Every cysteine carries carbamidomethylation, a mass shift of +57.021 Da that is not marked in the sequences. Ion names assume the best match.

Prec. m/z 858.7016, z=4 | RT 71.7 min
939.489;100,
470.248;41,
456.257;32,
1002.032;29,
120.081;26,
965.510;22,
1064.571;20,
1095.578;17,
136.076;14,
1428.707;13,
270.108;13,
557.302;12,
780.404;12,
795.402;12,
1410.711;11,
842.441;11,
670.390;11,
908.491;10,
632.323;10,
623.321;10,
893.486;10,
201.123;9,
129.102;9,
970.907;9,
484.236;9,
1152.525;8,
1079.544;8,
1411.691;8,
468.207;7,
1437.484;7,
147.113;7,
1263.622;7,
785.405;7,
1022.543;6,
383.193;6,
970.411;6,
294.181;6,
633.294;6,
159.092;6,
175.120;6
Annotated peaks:
mz,ion
120.081,immonium F
175.120,y1+
270.108,internal PGD
383.193,internal PGDL
456.257,y4+
470.248,y9++
557.302,y5+
632.323,b12-H2O++
670.390,y6+
780.404,b7+
785.405,y7+
842.441,y8+
893.486,b8+
939.489,y9+
1079.544,b10+
1095.578,y11+
1263.622,b12-H2O+
1410.711,b13-H2O+
1428.707,b13+
Peptide: FAHDPLVLGETTFPATGQGNGLLGVPGDLTPPSR, probability 90%
Chemical formula: C154H239N41O48
Monoisotopic mass: 3430.7521 Da
Error: +7.3 ppm
Neutral mass: 3430.777 Da

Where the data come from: Digestion was done with trypsin. The fragmentation method was HCD.